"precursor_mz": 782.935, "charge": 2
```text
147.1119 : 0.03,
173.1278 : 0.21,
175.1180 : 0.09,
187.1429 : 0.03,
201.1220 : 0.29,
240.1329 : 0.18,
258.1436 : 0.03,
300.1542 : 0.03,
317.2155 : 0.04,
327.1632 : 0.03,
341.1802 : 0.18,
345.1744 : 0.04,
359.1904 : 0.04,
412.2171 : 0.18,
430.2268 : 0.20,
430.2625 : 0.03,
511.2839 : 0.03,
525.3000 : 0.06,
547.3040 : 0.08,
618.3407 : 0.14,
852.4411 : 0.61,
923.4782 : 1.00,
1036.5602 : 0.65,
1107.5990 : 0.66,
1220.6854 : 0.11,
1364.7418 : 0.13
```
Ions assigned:
y1	147.11
a2	173.13
b2	201.12
b3-H2O	240.13
b3	258.14
int. EVA	300.15
y3	317.22
b4-H2O	327.16
b4	345.17
int. TGSL	359.19
b6-H2O	511.28
y5	547.30
y6	618.34
y8	852.44
y9	923.48
y10	1036.56
y11	1107.60
y12	1220.69
y14	1364.74
Matches:
#1 VTGSLALAAYATEVAK | 0.99
Modifications: none
Bonds covered: 11 of 15
Observed mass: 1563.855 Da

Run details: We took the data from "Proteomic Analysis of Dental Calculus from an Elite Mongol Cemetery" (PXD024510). Sample details: organism: Homo sapiens; material: dental calculus (archaeological); extract: SP3 protein extraction, trypsin digest. Proteolysis was carried out with trypsin. Acquisition instrument: Q Exactive.